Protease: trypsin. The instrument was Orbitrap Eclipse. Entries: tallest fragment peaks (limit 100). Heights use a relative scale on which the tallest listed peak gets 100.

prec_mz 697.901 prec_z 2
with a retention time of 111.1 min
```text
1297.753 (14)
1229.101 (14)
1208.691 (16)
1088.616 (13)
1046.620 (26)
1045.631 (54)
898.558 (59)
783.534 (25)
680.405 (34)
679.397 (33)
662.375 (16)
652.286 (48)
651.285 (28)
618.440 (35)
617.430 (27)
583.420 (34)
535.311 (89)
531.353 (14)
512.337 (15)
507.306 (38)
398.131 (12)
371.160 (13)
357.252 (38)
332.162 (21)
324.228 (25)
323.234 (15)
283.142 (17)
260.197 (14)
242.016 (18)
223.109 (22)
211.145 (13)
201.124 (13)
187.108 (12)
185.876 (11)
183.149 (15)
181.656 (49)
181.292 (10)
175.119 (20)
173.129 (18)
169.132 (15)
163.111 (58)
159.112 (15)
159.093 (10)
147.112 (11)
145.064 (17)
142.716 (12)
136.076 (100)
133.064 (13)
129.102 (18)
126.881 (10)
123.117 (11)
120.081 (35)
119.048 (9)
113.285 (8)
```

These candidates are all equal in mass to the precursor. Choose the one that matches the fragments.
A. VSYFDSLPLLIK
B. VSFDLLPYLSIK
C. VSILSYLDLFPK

A, i.e. VSYFDSLPLLIK. Matched b and y fragment ions: 8 for A, 4 for B and 3 for C.

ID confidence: firm, 99%
Peak labels:
120.08	immonium F
129.10	y1-H2O
136.08	immonium Y
147.11	y1
159.11	a2
187.11	b2
260.20	y2
324.23	int. LPL
332.16	b3-H2O
583.42	y5
783.53	y7
898.56	y8
1045.63	y9
1208.69	y10